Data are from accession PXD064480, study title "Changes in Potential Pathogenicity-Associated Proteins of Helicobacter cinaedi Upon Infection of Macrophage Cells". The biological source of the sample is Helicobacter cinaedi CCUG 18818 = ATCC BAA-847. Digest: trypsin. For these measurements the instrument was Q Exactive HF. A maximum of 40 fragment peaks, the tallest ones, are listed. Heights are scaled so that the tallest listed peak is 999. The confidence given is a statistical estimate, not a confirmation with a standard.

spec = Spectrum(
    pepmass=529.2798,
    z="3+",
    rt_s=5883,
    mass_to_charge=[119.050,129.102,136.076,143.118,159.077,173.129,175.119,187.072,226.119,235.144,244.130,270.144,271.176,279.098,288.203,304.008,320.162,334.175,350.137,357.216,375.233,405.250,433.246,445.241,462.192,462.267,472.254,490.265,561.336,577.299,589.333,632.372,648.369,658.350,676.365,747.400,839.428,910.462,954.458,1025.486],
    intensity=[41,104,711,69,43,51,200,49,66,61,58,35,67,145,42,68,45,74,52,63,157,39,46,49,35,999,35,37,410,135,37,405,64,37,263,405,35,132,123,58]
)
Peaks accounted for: 175.119 [y1]; 288.203 [y2]; 375.233 [y3]; 462.267 [y4]; 561.336 [y5]; 632.372 [y6]; 747.400 [y7]; 910.462 [y8]; 244.130 [b2]; 357.216 [b3]; 577.299 [b5]; 676.365 [b6]; 839.428 [b7]; 954.458 [b8]; 1025.486 [b9]; 271.176 [y2-NH3]; 445.241 [y4-NH3]; 226.119 [b2-H2O]; 658.350 [b6-H2O]; 648.369 [a6]; 159.077 [internal DA-CO]; 187.072 [internal DA]; 279.098 [internal YD]; 320.162 [internal GYV]; 334.175 [internal LGY]; 350.137 [internal YDA]; 433.246 [internal LGYV]; 136.076 [imm Y]
Proposed peptides: {"DKLGYVYDAVSSIR": "99%"}
Modifications: none
Formula: C71H112N18O23
Calculated monoisotopic mass: 1584.8148 Da
Mass error: +1.8 ppm
Intensity explained: 89%